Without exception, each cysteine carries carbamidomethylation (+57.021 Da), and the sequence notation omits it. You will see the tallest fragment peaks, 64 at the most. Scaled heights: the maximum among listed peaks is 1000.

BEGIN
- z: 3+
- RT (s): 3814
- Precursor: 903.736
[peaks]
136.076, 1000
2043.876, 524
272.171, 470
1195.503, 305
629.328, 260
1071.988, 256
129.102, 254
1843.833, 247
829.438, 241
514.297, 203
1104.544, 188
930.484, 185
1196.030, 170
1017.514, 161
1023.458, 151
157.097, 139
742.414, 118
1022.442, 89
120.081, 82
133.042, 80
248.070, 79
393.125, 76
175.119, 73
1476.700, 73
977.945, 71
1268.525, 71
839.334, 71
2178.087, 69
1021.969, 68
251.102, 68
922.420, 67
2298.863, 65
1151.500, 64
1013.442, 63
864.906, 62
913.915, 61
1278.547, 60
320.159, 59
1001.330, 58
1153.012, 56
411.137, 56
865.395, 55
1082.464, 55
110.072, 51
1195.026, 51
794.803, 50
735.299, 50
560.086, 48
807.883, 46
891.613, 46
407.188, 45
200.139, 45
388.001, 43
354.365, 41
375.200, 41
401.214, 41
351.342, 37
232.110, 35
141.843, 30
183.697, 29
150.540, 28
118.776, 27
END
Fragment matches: Y immonium = 136.076, y19 = 2043.876, y2 = 272.171, y22 2+ = 1195.503, y5 = 629.328, y20 2+ = 1071.988, a2 = 129.102, y17 = 1843.833, y7 = 829.438, y4 = 514.297, y10 = 1104.544, y8 = 930.484, y9 = 1017.514, b2 = 157.097, y6 = 742.414, y19 2+ = 1022.442, C(cam) immonium = 133.042, internal SC = 248.070, y1 = 175.119, y14 = 1476.700, y18-H2O 2+ = 977.945, y23-NH3 2+ = 1268.525, internal YS = 251.102, y17 2+ = 922.420, y19-H2O 2+ = 1013.442, y16 2+ = 864.906, y17-NH3 2+ = 913.915, b3 = 320.159, H immonium = 110.072, b15-NH3 2+ = 794.803, b4 = 407.188, y3 = 401.214
Assignment: GVYSCVAEN[+0.9840]DHGSDLSSTSIDIEPR
Estimated confidence: 60%
Close rivals: nothing close
Observed mass: 2708.186 Da

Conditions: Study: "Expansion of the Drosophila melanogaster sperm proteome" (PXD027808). The biological material was derived from Drosophila melanogaster. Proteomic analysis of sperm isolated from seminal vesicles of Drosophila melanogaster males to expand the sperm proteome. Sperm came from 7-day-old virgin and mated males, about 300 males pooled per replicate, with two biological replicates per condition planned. Sample conditions: strain: w1118; material: sperm from seminal vesicles; time: 7 days old; medium: cornmeal medium. Proteins were cut into peptides with trypsin. Data acquired on Q Exactive.